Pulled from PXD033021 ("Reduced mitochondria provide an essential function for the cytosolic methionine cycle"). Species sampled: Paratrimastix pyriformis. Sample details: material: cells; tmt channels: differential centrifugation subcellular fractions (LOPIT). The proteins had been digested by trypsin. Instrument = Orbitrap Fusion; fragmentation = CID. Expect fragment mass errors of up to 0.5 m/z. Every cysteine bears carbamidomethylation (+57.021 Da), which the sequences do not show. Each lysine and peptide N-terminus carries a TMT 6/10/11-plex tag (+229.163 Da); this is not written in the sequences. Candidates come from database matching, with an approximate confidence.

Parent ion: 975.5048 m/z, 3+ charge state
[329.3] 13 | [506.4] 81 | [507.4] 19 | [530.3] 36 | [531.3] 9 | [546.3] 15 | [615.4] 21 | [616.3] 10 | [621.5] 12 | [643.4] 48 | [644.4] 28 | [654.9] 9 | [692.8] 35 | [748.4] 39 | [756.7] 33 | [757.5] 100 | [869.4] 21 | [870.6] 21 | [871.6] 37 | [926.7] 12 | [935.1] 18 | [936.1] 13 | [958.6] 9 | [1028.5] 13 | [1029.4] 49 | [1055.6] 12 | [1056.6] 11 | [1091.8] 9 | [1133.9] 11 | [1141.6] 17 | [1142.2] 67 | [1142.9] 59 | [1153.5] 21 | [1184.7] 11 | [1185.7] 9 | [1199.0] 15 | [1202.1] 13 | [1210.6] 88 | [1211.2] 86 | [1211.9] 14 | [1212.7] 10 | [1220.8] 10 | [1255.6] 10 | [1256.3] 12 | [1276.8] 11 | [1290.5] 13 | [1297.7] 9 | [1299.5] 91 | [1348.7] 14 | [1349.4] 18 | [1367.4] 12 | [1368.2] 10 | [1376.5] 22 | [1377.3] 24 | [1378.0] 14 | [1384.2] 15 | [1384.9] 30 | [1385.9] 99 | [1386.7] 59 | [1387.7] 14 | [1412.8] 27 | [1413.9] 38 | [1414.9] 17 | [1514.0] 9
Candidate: VSNLPEGEELDEYEIKDMLSR (99%)
Mods: only the fixed ones
Formula: C121[13C]8H208N28[15N]2O44S
Monoisotopic mass: 2923.4890 Da
Precursor mass error: +1.2 ppm
Backbone bonds with an ion: 12 of 20
Species: Paratrimastix pyriformis
Order not fixed by the main ion series: S2-N3, P5-E6, G7-E8, E12-Y13, I15-K16, M18-R21
Peak assignments:
- y4, 506.4
- y5, 621.5
- y7, 1091.8
- y7++, 546.3
- y8, 1220.8
- y10++, 756.7
- y15++, 1028.5
- y17++, 1141.6
- b1, 329.3
- b3, 530.3
- b4, 643.4
- b6, 869.4
- b8, 1055.6
- b9, 1184.7
- b10, 1297.7
- b11, 1412.8
- b17++, 1210.6
- a4, 615.4
- b7 or y13-H2O++, 926.7
- y4 13C, 507.4
- b3 13C, 531.3
- b9 13C, 1185.7